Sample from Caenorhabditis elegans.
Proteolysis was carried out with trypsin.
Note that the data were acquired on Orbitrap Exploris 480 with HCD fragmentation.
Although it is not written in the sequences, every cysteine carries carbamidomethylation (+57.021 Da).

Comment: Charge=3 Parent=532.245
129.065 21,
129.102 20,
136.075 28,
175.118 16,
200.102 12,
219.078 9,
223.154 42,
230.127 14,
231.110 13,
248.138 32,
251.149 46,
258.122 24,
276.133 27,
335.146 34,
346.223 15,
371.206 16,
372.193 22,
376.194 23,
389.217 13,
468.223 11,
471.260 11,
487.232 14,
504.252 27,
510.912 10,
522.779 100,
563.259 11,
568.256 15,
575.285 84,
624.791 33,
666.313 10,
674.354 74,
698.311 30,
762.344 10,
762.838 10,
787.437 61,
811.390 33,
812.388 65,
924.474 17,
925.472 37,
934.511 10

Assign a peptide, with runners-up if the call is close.
  AGAM[Oxidation]LDEAEKLDCR (99%)

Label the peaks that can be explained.
y1 at 175.12, y2 at 335.15, y4 at 563.26, y9 2+ at 568.26, y10 2+ at 624.79, y11 2+ at 698.31, y13 2+ at 762.34, b2 at 129.07, b3 at 200.10, y11-CH4SO 2+ at 666.31, prec-CH4SO 3+ at 510.91